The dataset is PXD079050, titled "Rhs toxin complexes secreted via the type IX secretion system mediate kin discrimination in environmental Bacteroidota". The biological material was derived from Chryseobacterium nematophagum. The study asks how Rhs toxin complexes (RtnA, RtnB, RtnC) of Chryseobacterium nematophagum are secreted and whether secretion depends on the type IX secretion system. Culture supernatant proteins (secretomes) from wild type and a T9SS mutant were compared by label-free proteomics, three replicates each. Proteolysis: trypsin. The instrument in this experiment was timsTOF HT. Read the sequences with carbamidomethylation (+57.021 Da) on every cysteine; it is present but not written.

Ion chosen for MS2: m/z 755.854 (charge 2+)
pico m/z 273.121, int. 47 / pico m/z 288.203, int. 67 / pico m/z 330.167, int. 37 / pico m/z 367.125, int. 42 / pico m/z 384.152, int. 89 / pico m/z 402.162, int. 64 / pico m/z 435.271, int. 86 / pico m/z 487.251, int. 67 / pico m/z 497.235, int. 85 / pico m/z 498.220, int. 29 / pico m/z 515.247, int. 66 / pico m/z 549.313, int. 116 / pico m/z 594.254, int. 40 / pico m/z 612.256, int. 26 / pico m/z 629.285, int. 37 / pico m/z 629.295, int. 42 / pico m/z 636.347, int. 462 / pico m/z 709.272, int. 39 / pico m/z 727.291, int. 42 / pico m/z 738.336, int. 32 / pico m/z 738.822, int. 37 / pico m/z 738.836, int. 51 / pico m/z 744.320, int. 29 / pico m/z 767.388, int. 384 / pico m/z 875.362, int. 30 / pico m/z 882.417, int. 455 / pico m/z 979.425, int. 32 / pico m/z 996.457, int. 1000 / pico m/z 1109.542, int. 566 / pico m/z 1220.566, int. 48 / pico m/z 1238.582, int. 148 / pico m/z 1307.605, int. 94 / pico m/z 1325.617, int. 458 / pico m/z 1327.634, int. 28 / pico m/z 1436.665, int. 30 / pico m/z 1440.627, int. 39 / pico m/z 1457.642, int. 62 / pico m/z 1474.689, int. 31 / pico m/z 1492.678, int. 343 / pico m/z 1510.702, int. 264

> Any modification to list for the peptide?
Nope.

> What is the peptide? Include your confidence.
1. GQSELNDMSNFIR, very strong

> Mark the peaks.
y2 = 288.203, y3 = 435.271, y4 = 549.313, y5 = 636.347, y6 = 767.388, y7 = 882.417, y8 = 996.457, y9 = 1109.542, y10 = 1238.582, y11 = 1325.617, b3 = 273.121, b4 = 402.162, b5 = 515.247, b6 = 629.285, b7 = 744.320, b8 = 875.362, y8-NH3 = 979.425, y10-H2O = 1220.566, y11-H2O = 1307.605, b4-H2O = 384.152, b5-H2O = 497.235, b5-NH3 = 498.220, b7-NH3 = 727.291, a5 = 487.251, p = 1510.702, internal SEL = 330.167

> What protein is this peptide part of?
DUF4270 family protein (D1632_15710, A0A3M7L9W1), residues 246 to 258; number of other genes with the same peptide: 1.

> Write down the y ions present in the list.
y2, y3, y4, y5, y6, y7, y8, y9, y10 and y11.